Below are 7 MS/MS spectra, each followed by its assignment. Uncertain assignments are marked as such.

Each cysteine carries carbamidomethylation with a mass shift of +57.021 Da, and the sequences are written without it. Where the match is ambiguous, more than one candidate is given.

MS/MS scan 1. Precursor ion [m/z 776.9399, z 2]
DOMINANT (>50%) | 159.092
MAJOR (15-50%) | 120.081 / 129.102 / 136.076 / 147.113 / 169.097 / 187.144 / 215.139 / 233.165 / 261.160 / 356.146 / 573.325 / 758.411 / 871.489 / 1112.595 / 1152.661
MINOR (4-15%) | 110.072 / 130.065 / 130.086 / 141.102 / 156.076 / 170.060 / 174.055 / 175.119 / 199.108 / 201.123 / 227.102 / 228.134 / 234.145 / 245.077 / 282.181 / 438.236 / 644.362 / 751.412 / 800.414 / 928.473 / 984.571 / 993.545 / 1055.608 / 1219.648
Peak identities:
* 129.102 = y1-H2O
* 130.086 = y1-NH3
* 141.102 = PA-CO internal
* 147.113 = y1
* 159.092 = immonium W
* 169.097 = PA internal
* 187.144 = a2
* 201.123 = LS internal
* 215.139 = b2
* 228.134 = LN internal
* 282.181 = PAI internal
* 573.325 = y5
* 644.362 = y6
* 758.411 = y7
* 871.489 = y8
* 984.571 = y9
* 1055.608 = y10
* 1152.661 = y11
Ranked matches:
1) TLWPAILNAPLSEK, 99%
Chemical formula: C73H117N17O20; Matched intensity: 55%; Order not shown by the fragments: T1-L2, P10-E13

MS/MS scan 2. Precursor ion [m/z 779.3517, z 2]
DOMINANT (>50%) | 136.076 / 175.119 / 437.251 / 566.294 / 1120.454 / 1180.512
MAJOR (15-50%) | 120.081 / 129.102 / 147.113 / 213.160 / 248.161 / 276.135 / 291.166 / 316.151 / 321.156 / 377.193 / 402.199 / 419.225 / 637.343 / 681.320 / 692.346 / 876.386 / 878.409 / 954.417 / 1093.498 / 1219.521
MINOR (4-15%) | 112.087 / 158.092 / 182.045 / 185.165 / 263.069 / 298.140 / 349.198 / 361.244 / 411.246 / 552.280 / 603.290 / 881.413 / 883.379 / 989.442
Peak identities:
* 112.087 = immonium R-NH3
* 136.076 = immonium Y
* 158.092 = y1-NH3
* 175.119 = y1
* 298.140 = PEA internal
* 321.156 = y2-NH3
* 349.198 = a3
* 377.193 = b3
* 437.251 = y3
* 552.280 = y4
* 603.290 = b5
* 681.320 = y5
* 876.386 = b8
* 883.379 = y7
* 954.417 = y8
* 1120.454 = b10
* 1180.512 = y10
* 1219.521 = b11
Ranked matches:
1) YGRPEASDEDVYR picked at isotope +1, 99%
Chemical formula: C66H97N19O25; Matched intensity: 58%; Order not shown by the fragments: Y1-R3, P4-E5, S7-D8

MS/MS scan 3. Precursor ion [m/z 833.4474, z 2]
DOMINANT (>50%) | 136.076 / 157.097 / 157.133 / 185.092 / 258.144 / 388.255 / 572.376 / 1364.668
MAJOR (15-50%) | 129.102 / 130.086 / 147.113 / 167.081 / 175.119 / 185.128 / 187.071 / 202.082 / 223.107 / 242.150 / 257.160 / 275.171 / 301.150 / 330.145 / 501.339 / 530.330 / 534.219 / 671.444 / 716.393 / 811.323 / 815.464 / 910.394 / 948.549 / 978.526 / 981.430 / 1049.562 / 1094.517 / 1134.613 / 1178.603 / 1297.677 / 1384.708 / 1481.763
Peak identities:
* 129.102 = y1-H2O
* 130.086 = y1-NH3
* 136.076 = immonium Y
* 147.113 = y1
* 157.097 = PS-CO internal
* 157.133 = a2
* 167.081 = PS-H2O internal
* 185.092 = PS internal
* 185.128 = b2
* 187.071 = GE internal
* 242.150 = LQ internal
* 257.160 = y2-H2O
* 258.144 = y2-NH3
* 275.171 = y2
* 388.255 = y3
* 501.339 = y4
* 534.219 = PSYGE internal
* 572.376 = y5
* 671.444 = y6
* 948.549 = y8
* 1094.517 = b10
* 1134.613 = y10
* 1297.677 = y11
* 1384.708 = y12
* 1481.763 = y13
Ranked matches:
1) AIPSYGENYVALLQK, 99%
Chemical formula: C77H120N18O23; Matched intensity: 74%; Termini: one end was not made by the enzyme; Order not shown by the fragments: A1-I2, G6-E7, N8-Y9

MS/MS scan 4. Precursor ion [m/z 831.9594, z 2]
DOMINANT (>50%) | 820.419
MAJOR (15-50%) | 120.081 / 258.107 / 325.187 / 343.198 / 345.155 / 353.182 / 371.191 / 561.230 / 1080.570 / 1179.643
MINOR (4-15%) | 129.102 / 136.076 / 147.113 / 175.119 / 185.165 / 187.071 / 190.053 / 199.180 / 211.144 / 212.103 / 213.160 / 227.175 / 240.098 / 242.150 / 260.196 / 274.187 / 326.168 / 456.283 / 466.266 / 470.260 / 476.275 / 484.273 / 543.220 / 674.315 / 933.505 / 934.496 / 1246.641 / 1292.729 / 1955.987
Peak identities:
* 120.081 = immonium F
* 129.102 = y1-H2O
* 147.113 = y1
* 185.165 = LV-CO internal
* 187.071 = b2
* 199.180 = IL-CO internal
* 211.144 = LP internal
* 213.160 = LV internal
* 227.175 = IL internal
* 240.098 = b3-H2O
* 242.150 = GAI internal
* 258.107 = b3
* 260.196 = y2
* 343.198 = a4
* 345.155 = PGW(kyn) internal
* 353.182 = b4-H2O
* 371.191 = b4
* 456.283 = a5
* 466.266 = b5-H2O
* 476.275 = y4
* 484.273 = b5
* 561.230 = PGW(kyn)SE internal
* 674.315 = PGW(kyn)SEI internal
* 820.419 = y7
* 933.505 = y8
* 1080.570 = y9
* 1179.643 = y10
* 1292.729 = y11
Ranked matches:
1) EGAILVFLPGW(kyn)SEIK, 85%
2) other, 15%
Chemical formula: C79H123N17O22; Matched intensity: 81%; Order not shown by the fragments: E1-G2, P9-W11, S12-E13

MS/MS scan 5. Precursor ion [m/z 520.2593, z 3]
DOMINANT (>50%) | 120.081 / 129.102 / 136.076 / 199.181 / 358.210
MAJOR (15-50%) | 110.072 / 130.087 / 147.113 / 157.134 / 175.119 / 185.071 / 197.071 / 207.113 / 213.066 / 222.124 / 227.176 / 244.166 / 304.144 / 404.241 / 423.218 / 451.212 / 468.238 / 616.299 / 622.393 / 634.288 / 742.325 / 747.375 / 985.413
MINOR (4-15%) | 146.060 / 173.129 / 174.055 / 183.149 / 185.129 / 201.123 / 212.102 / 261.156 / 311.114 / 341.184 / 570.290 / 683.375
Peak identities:
* 110.072 = immonium H
* 120.081 = immonium F
* 136.076 = immonium Y
* 175.119 = y1
* 199.181 = a2
* 227.176 = b2
* 742.325 = y6
* 985.413 = y9
Ranked matches:
1) LLLAYGGEGFED(-h2o)HR, 25%
2) LLLAYGGEGFE(-h2o)DHR, 10%
3) other, 65%
The doubt is over which residue is modified.

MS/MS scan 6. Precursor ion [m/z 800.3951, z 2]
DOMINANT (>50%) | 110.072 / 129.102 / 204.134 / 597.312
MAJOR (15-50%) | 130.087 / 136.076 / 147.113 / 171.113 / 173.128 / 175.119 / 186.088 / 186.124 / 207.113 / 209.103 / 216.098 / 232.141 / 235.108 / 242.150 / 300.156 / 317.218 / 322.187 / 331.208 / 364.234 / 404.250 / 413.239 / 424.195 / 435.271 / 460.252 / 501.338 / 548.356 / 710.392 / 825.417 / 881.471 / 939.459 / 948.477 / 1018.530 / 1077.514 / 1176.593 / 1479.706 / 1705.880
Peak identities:
* 110.072 = immonium H
* 129.102 = y1-H2O
* 130.087 = y1-NH3
* 136.076 = immonium Y
* 147.113 = y1
* 186.124 = y2-H2O
* 204.134 = y2
* 207.113 = a2
* 235.108 = b2
* 317.218 = y3
* 404.250 = y4
* 881.471 = y8
* 1018.530 = y9
Ranked matches:
1) AYSM(ox)LHTSW(kyn)VSIGK, 85%
2) other, 15%
Chemical formula: C71H110N18O22S; Matched intensity: 41%; Order not shown by the fragments: A1-Y2, S3-L5, T7-V10

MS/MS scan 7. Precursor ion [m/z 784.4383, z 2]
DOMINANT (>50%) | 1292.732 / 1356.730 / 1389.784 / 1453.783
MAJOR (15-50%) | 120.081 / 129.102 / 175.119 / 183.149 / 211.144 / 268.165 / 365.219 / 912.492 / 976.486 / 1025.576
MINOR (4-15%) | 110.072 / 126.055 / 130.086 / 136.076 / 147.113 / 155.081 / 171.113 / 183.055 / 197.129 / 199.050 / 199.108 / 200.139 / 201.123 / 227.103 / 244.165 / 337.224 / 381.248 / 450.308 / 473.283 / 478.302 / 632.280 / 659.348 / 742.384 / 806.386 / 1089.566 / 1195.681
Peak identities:
* 155.081 = PG internal
* 171.113 = GL internal
* 175.119 = y1
* 183.149 = a2
* 211.144 = b2
* 268.165 = PGL internal
* 337.224 = a4
* 365.219 = b4
* 381.248 = PGLL internal
* 450.308 = a5
* 473.283 = y4
* 478.302 = b5
* 659.348 = y6
* 742.384 = y7-CH4SO
* 806.386 = y7
* 912.492 = y9-CH4SO
* 976.486 = y9
* 1025.576 = y10-CH4SO
* 1089.566 = y10
* 1195.681 = y12-CH4SO
* 1292.732 = y13-CH4SO
* 1356.730 = y13
* 1389.784 = y14-CH4SO
* 1453.783 = y14
Ranked matches:
1) LPPGLLGLM(ox)GEANLR picked at isotope +1, 99%
Chemical formula: C69H119N19O20S; Matched intensity: 80%; Order not shown by the fragments: P3-G4, G7-L8, G10-E11, A12-L14

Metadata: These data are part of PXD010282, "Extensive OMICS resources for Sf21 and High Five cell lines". The study's record names Spodoptera frugiperda and Trichoplusia ni. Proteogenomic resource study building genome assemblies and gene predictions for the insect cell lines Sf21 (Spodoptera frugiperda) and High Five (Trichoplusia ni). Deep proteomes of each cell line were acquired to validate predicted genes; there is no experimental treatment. The digesting enzyme was trypsin. Fragments with a clear isotope pattern were recalculated as singly charged ions.